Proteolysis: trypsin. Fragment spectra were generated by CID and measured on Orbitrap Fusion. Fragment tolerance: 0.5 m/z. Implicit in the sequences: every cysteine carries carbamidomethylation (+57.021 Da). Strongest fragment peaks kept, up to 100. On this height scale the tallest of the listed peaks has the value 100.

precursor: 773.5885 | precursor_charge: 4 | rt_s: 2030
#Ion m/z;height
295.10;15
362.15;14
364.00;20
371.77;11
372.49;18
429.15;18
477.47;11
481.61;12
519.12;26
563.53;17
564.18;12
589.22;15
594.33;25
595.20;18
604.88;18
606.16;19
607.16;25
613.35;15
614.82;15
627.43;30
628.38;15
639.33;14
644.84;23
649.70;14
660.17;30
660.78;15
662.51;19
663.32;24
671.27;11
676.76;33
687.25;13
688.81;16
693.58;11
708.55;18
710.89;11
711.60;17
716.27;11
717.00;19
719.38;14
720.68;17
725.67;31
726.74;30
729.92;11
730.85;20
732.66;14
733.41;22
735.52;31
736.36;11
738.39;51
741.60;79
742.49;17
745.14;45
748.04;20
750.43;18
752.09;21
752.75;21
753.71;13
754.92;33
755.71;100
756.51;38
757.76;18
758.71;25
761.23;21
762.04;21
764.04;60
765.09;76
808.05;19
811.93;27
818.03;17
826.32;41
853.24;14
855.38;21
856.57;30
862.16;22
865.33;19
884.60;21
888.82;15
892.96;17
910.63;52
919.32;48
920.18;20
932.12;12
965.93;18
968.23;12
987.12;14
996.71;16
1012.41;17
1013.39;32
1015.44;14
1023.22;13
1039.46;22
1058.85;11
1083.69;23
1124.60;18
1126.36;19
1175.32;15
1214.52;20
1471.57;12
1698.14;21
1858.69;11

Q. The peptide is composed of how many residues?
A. A total of 28 residues.

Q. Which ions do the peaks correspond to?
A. y11^2 (604.88); y15^2 (811.93); y17^2 (919.32); b5 (606.16); b6 (663.32); b7 (826.32); b9 (1012.41); b10 (1126.36); b13^2 (735.52); b14^2 (764.04); y17-H2O^2 (910.63); b5-NH3 (589.22); b8-H2O (865.33); y13^2 or b14-H2O^2 (754.92); y8-H2O or a8 (855.38)

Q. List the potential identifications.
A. RYGNDGYGENQNTGGNWM[Oxidation]TSEPGSDRGR
Conf.: 0.99
Alternative assignments: none

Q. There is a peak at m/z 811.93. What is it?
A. The peak at m/z 811.93 belongs to y15^2, i.e. the last 15 residues (GGNWMTSEPGSDRGR), charge 2+.

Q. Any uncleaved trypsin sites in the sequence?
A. Missed sites: 2, after R1 and R26.

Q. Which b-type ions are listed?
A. b5, b6, b7, b9, b10, b13 and b14.

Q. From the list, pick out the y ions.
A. y11, y15 and y17.